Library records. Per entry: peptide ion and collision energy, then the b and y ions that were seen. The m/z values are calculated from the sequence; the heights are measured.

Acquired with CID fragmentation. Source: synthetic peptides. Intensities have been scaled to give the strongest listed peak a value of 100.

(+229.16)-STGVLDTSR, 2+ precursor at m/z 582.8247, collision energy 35
175.119[5] y1 / 262.151[1] y2 / 317.202[5] b1 / 345.693[5] y6^2 / 363.199[82] y3 / 418.250[4] b2 / 475.271[5] b3 / 478.226[4] y4 / 591.310[2] y5 / 687.424[10] b5
690.378[1] y6 / 747.400[6] y7 / 802.451[100] b6 / 848.447[6] y8 / 903.498[5] b7 / 990.531[6] b8

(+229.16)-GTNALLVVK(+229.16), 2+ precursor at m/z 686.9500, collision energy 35
287.192[7] b1 / 344.252[3] y4^2 / 376.276[88] y1 / 388.239[10] b2 / 475.344[98] y2 / 502.282[31] b3 / 573.319[98] b4 / 574.413[100] y3 / 799.488[87] b6 / 800.581[75] y5
871.618[18] y6 / 898.556[83] b7 / 985.661[13] y7 / 997.624[49] b8 / 1086.708[7] y8

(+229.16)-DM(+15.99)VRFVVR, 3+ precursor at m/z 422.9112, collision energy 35
175.119[20] y1 / 345.197[60] b1 / 461.768[100] y7^2 / 497.273[40] b6^2 / 520.324[40] y4 / 546.807[100] b7^2

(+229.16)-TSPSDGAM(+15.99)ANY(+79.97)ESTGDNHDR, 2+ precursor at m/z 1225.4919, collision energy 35
418.250[9] b2 / 541.248[33] y4 / 656.275[2] y5 / 713.296[4] y6 / 717.362[100] b5 / 774.383[1] b6 / 814.344[2] y7 / 845.420[6] b7 / 901.376[8] y8 / 992.456[3] b8
1016.871[6] y18^2 / 1030.418[3] y9 / 1060.387[3] y19^2 / 1063.493[3] b9 / 1080.923[2] b18^2 / 1138.436[6] b19^2 / 1177.536[24] b10 / 1273.448[2] y10 / 1387.491[2] y11 / 1420.565[2] b11
1458.528[5] y12 / 1549.608[6] b12 / 1605.564[5] y13 / 1636.640[5] b13 / 1733.622[45] y15 / 1909.736[16] b16 / 1935.681[3] y17

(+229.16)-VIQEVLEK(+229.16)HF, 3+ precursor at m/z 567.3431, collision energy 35
329.239[10] b1 / 330.705[82] y3^2 / 395.226[20] y4^2 / 442.323[18] b2 / 451.768[33] y5^2 / 501.303[67] y6^2 / 570.381[6] b3 / 660.403[92] y3 / 686.395[14] y9^2 / 699.424[100] b4
789.446[35] y4 / 798.492[78] b5 / 902.530[12] y5 / 911.576[35] b6 / 1040.619[61] b7

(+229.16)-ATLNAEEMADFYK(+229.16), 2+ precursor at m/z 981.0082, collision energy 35
301.207[5] b1 / 376.276[19] y1 / 402.255[13] b2 / 515.339[13] b3 / 539.339[17] y2 / 629.382[28] b4 / 686.407[100] y3 / 700.419[18] b5 / 801.434[23] y4 / 829.462[29] b6
830.908[9] y12^2 / 872.472[20] y5 / 958.504[34] b7 / 1003.512[23] y6 / 1089.545[21] b8 / 1132.555[24] y7 / 1160.582[15] b9 / 1261.597[19] y8 / 1275.609[79] b10 / 1332.634[19] y9
1422.677[12] b11 / 1446.677[20] y10 / 1559.761[8] y11 / 1585.741[9] b12 / 1660.809[11] y12